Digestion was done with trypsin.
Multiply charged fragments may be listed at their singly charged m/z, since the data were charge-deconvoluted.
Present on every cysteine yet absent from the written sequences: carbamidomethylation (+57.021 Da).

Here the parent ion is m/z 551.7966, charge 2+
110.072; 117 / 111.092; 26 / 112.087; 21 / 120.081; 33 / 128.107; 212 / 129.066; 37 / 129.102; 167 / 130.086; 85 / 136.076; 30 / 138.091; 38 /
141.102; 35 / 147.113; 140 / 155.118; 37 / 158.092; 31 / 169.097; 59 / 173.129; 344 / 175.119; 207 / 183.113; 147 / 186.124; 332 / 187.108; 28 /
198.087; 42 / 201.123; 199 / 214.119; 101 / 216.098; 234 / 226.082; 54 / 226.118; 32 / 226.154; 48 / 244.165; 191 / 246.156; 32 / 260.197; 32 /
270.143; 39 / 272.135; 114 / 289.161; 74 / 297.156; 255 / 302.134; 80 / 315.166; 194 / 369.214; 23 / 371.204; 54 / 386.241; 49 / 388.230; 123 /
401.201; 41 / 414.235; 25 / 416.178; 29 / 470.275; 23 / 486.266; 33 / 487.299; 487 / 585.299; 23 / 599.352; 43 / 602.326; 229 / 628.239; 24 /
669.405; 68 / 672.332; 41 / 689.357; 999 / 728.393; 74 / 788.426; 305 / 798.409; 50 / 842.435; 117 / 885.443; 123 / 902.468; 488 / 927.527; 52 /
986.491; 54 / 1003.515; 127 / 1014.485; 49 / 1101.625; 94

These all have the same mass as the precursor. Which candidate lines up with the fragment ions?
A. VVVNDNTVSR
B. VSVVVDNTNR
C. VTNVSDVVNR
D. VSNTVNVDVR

VTNVSDVVNR, candidate C. Matched b and y ions per candidate: 2 for A, 5 for B, 12 for C and 4 for D.

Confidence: very strong, 99%
Assignments:
- imm R-NH3, 112.087
- y1-NH3, 158.092
- internal-VS-H2O, 169.097
- a2, 173.129
- y1, 175.119
- b2-H2O, 183.113
- internal-NV-CO, 186.124
- internal-VS, 187.108
- internal-TN-H2O, 198.087
- b2, 201.123
- internal-NV, 214.119
- internal-TN, 216.098
- y2-NH3, 272.135
- y2, 289.161
- b3-H2O, 297.156
- internal-VSD, 302.134
- b3, 315.166
- y3-NH3, 371.204
- a4, 386.241
- y3, 388.230
- internal-VSDV, 401.201
- b4, 414.235
- internal-NVSD, 416.178
- y4-NH3, 470.275
- y4, 487.299
- y5-NH3, 585.299
- y5, 602.326
- y6-NH3, 672.332
- y6, 689.357
- y7, 788.426
- y8-NH3, 885.443
- y8, 902.468
- y9-NH3, 986.491
- y9, 1003.515